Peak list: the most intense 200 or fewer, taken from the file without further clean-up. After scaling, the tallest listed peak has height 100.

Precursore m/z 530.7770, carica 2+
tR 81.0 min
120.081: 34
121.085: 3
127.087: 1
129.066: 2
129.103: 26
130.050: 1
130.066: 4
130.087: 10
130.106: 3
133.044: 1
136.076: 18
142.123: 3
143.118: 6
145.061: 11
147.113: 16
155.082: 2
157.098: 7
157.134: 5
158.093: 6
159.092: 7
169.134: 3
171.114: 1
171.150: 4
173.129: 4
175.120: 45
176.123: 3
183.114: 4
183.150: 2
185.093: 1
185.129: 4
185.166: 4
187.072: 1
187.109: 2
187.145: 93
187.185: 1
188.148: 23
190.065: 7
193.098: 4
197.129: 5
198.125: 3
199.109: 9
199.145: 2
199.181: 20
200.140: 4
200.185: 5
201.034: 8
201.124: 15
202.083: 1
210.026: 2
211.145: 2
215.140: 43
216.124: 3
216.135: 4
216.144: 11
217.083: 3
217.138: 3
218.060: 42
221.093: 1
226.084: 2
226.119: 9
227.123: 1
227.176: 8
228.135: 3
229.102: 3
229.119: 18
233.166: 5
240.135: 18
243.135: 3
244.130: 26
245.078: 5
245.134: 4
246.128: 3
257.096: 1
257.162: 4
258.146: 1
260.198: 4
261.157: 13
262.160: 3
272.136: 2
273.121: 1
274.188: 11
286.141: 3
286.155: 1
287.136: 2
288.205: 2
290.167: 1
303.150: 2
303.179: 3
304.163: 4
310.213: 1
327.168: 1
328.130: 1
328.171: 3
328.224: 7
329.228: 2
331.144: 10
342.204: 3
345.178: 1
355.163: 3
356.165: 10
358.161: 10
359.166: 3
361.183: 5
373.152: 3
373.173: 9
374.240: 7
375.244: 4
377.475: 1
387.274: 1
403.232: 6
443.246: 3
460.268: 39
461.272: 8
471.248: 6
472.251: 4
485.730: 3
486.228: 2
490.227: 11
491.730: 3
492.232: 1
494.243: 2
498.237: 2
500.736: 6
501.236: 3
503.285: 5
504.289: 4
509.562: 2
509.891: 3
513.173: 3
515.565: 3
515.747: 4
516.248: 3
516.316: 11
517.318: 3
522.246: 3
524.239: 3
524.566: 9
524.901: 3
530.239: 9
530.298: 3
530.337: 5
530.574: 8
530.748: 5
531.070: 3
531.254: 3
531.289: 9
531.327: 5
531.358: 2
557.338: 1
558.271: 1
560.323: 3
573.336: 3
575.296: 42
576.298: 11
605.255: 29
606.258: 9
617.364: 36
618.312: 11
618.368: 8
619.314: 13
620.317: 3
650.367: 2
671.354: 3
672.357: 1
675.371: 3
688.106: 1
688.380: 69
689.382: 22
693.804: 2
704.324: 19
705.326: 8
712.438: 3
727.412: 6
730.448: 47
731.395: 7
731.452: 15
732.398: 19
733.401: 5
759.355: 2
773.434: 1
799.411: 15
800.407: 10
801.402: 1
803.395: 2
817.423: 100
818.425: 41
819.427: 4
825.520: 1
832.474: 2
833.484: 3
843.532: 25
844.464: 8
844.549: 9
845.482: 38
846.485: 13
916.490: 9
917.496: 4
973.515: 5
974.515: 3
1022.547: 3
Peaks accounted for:
145.061: b2
158.093: y1-NH3
159.092: W immonium
175.120: y1
176.123: y1 iso1
216.135: a3
226.119: b3-H2O
227.123: b3-H2O iso1
244.130: b3
245.134: b3 iso1
257.162: y2-NH3
274.188: y2
286.141: int(GVE)
342.204: int(VEL)
345.178: a4
355.163: b4-H2O
358.161: int(ELD)
359.166: int(ELD) iso1
373.173: b4
443.246: y3-NH3
460.268: y3
461.272: y3 iso1
558.271: y4-NH3
575.296: y4
576.298: y4 iso1
671.354: y5-NH3
672.357: y5-NH3 iso1
688.380: y5
689.382: y5 iso1
799.411: y6-H2O
800.407: y6-H2O iso1
817.423: y6
818.425: y6 iso1
819.427: y6 iso2
916.490: y7
917.496: y7 iso1
973.515: y8
974.515: y8 iso1
Candidate: SGVELDWVR 0.99
Modified residues: none
Molecular formula: C47H73N13O15
Bond coverage: 8 of 8
Taxon: Homo sapiens
Neutral mass: 1059.539 Da
Order not fixed by the main ion series: none

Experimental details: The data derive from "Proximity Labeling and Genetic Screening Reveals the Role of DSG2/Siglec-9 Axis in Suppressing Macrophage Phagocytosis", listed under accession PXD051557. The sample was obtained from Homo sapiens. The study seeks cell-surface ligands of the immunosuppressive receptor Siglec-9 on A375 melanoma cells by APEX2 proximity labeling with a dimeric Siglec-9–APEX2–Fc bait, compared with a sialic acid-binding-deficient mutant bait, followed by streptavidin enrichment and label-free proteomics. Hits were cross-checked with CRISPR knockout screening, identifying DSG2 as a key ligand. Experimental condition: strain: A375 melanoma cell line; material: cells; extract: streptavidin enrichment of biotinylated proteins. The enzyme used for digestion was trypsin. Fragmentation was carried out by HCD, with Q Exactive as the instrument.